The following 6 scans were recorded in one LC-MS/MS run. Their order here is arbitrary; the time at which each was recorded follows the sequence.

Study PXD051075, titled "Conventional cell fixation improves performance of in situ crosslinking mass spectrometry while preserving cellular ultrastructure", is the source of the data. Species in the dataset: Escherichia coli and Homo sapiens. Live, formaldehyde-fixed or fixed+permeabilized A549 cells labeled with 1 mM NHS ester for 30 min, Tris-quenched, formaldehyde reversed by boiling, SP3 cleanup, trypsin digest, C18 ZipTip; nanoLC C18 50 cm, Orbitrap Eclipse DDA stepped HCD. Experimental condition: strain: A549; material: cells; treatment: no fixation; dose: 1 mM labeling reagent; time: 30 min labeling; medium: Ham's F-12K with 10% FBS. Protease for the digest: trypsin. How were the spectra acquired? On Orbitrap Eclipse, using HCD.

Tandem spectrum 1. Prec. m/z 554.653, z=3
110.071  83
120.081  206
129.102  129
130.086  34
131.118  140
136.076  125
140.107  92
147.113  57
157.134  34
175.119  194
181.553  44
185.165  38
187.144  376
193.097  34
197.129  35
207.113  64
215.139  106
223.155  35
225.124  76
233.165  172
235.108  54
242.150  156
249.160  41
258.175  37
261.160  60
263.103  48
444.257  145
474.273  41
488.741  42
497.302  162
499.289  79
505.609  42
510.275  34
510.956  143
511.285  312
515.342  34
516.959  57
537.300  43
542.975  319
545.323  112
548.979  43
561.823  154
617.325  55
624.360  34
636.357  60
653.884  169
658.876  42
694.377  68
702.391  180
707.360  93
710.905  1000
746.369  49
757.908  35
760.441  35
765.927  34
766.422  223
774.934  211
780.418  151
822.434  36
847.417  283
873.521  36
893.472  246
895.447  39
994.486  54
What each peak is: y1 +R at 175.119 | y4 +ALR at 515.342 | y4²⁺ at 258.175 | y8²⁺ at 497.302 | y9²⁺ +E at 561.823 | y10²⁺ +K[+56.0262] at 653.884 | y11²⁺ +N at 710.905 | y11³⁺ at 474.273 | y12²⁺ +Q at 774.934 | y12³⁺ at 516.959 | b2 +LQ at 242.150 | y11-NH3²⁺ at 702.391 | y12-H2O²⁺ at 765.927 | y12-NH3²⁺ at 766.422 | b2-NH3 at 225.124 | precursor-NH3³⁺ at 548.979 | H immonium at 110.071
Putative peptide: LQNK[+56.0262]EHVIEALRR
Estimated confidence: very likely, 90%
tR = 74.0 min

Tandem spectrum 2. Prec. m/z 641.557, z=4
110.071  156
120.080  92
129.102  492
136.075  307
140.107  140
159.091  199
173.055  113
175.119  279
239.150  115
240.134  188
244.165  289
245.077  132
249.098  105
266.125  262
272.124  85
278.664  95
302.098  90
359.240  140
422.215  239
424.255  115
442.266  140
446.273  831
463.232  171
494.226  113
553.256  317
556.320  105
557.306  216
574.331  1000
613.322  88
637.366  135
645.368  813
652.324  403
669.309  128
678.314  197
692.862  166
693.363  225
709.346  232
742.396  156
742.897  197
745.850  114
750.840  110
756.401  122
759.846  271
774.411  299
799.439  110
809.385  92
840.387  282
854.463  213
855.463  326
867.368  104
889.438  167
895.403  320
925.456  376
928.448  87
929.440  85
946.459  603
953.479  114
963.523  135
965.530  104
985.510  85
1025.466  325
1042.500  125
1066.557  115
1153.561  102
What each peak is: y1 +R at 175.119 | y2 +K[+56.0262] at 359.240 | y3 +S at 446.273 | y4 +Q at 574.331 | y5 +A at 645.368 | y6 +E at 774.411 | y7 +D at 889.438 | y8 +G at 946.459 | b2 +HQ at 266.125 | b4 +GV at 422.215 | b5 +M at 553.256 | b6 +V at 652.324 | b7 +G at 709.346 | b8 +M at 840.387 | b10 +GQ at 1025.466 | b11 +K at 1153.561 | b13²⁺ +DS at 678.314 | b14²⁺ +Y at 759.846 | b15²⁺ +V at 809.385 | b17²⁺ +GD at 895.403 | y4-H2O at 556.320 | y4-NH3 at 557.306 | y4-H2O²⁺ at 278.664 | y6-H2O at 756.401 | y8-H2O at 928.448 | y8-NH3 at 929.440 | b2-NH3 at 249.098 | b13-H2O²⁺ at 669.309 | b14-H2O²⁺ at 750.840 | int GD at 173.055 | int DE at 245.077 | int VGD at 272.124 | int GDE at 302.098 | int KDSY at 494.226 | H immonium at 110.071 | Y immonium at 136.075
Putative peptide: HQGVMVGMGQKDSYVGDEAQSK[+56.0262]R
Estimated confidence: very likely, 90%
tR = 69.4 min

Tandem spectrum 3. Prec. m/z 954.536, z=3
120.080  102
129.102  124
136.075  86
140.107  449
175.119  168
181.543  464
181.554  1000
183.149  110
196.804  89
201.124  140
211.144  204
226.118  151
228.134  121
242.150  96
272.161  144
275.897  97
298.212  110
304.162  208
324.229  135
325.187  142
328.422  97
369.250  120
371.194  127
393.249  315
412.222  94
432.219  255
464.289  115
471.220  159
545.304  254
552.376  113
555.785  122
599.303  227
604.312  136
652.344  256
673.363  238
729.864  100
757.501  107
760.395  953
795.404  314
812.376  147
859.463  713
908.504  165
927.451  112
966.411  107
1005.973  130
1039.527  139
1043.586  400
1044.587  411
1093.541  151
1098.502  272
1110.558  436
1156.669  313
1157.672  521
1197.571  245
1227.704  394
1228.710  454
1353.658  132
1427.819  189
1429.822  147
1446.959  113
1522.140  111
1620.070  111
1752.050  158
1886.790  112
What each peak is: y1 +R at 175.119 | y2 +E at 304.162 | y3 +Q at 432.219 | y4 +L at 545.304 | y5 +Q at 673.363 | y6 +S at 760.395 | y7 +V at 859.463 | y8 +K[+57.0215] at 1044.587 | y9 +L at 1157.672 | y10 +A at 1228.710 | y15 at 1752.050 | b2 +IN at 228.134 | b4 +QD at 471.220 | b7 +PQV at 795.404 | b9 +ML at 1039.527 | b10 +A at 1110.558 | b10-NH3 at 1093.541 | int SIA at 272.161 | int IAL at 298.212 | int PLI at 324.229 | int PQV at 325.187 | int LQE at 371.194
Putative peptide: INQDPQVMLAPLISIALK[+57.0215]VSQLQER
Estimated confidence: very likely, 90%
tR = 226.2 min

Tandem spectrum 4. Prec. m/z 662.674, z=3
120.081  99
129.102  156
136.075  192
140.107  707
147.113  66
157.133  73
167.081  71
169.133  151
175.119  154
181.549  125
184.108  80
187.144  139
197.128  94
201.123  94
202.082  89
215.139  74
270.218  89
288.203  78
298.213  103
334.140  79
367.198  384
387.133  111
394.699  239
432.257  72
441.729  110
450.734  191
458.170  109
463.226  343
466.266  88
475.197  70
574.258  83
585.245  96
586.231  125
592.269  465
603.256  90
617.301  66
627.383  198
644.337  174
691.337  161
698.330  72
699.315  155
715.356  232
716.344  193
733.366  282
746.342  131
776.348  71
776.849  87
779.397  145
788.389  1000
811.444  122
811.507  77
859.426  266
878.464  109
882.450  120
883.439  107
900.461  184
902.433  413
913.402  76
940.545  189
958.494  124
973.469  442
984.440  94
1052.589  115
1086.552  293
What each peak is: y1 +R at 175.119 | y5 at 463.226 | y6 +E at 592.269 | y7 +V at 691.337 | y8 +P at 788.389 | y8²⁺ at 394.699 | y9 +N at 902.433 | y10 +A at 973.469 | y11 +I at 1086.552 | b5 at 475.197 | b6 +Q at 603.256 | b7 +I at 716.344 | b8 +K[+56.0262] at 900.461 | b8²⁺ at 450.734 | y6-H2O at 574.258 | y16-H2O²⁺ at 811.444 | b4-NH3 at 387.133 | b5-NH3 at 458.170 | b6-H2O at 585.245 | b6-NH3 at 586.231 | b7-H2O at 698.330 | b7-NH3 at 699.315 | b8-H2O at 882.450 | b8-NH3 at 883.439 | b8-H2O²⁺ at 441.729 | int PV-CO at 169.133 | int PV at 197.128 | int IK[+56.0262]-CO at 270.218 | int IK[+56.0262] at 298.213
Putative peptide: QMSGAQIK[+56.0262]IANPVEGSSGR
Estimated confidence: very likely, 90%
tR = 96.2 min

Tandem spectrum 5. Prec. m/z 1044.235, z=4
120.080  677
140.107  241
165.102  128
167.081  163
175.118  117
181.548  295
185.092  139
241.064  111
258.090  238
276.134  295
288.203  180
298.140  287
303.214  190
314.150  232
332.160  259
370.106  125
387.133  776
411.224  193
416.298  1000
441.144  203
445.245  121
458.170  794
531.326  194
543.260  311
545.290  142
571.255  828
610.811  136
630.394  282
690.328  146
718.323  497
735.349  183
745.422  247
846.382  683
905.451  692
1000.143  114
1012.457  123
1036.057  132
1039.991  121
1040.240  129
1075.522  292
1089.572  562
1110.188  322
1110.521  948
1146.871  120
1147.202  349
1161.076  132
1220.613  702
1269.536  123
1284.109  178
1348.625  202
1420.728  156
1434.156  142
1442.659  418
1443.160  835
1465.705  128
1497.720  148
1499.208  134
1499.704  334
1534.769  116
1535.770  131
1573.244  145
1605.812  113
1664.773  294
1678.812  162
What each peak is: y2 +RK at 303.214 | y3 +I at 416.298 | y4 +D at 531.326 | y5 +V at 630.394 | y6 +D at 745.422 | y7 +C[+57.0215] at 905.451 | y8 +K[+56.0262] at 1089.572 | y8²⁺ at 545.290 | y9 +M at 1220.613 | y9²⁺ at 610.811 | y11 +SI at 1420.728 | y12 +N at 1534.769 | y17²⁺ at 1075.522 | y21²⁺ at 1284.109 | y22²⁺ +E at 1348.625 | y24²⁺ +GM at 1442.659 | y25²⁺ +L at 1499.208 | y28²⁺ +PSF at 1664.773 | y28³⁺ at 1110.188 | b2 +C[+57.0215]P at 258.090 | b3 +E at 387.133 | b4 +A at 458.170 | b5 +L at 571.255 | b6 +F at 718.323 | b7 +Q at 846.382 | y24-NH3²⁺ at 1434.156 | b9-H2O at 1012.457 | a5 at 543.260 | a6 at 690.328 | int PS-H2O at 167.081 | int PS at 185.092 | int FQ at 276.134 | int PEA at 298.140 | int PSF-H2O at 314.150 | int PSF at 332.160 | int PEAL at 411.224 | int PSFL at 445.245 | F immonium at 120.080 | y28³⁺ isotope at 1110.521 | y24²⁺ isotope at 1443.160 | y25²⁺ isotope at 1499.704 | y12 isotope at 1535.770
Putative peptide: C[+57.0215]PEALFQPSFLGMESC[+57.0215]GIHETTFNSIMK[+56.0262]C[+57.0215]DVDIRK
Estimated confidence: very likely, 90%
tR = 172.2 min

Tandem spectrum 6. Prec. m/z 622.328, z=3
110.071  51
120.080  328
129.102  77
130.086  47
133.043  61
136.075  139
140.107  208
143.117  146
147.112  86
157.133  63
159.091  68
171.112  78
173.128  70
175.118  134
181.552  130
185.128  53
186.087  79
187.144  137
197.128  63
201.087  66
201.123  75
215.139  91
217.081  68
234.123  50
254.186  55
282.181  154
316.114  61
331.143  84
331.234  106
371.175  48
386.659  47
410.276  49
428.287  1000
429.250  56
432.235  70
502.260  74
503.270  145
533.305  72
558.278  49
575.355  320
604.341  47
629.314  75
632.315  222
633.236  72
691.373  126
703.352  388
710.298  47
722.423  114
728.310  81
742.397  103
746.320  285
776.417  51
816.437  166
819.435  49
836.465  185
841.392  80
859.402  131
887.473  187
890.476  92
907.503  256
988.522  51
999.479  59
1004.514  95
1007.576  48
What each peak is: y1 +K at 147.112 | y2 +K[+56.0262] at 331.234 | y3 +P at 428.287 | y4 +F at 575.355 | y5 +F at 722.423 | y6 +N at 836.465 | y7 +A at 907.503 | b2 +IT at 215.139 | b7 at 746.320 | b8 +L at 859.402 | y1-H2O at 129.102 | y1-NH3 at 130.086 | y3-H2O at 410.276 | y6-NH3 at 819.435 | y7-NH3 at 890.476 | b2-H2O at 197.128 | b7-H2O at 728.310 | b8-H2O at 841.392 | a2 at 187.144 | int VA-CO at 143.117 | int VA at 171.112 | int AN at 186.087 | int EA at 201.087 | int SE at 217.081 | int PK[+56.0262]-CO at 254.186 | int PK[+56.0262] at 282.181 | int AED at 316.114 | int FPK[+56.0262] at 429.250 | F immonium at 120.080
Putative peptide: ITSEAEDLVANFFPK[+56.0262]K
Estimated confidence: very likely, 90%
tR = 169.2 min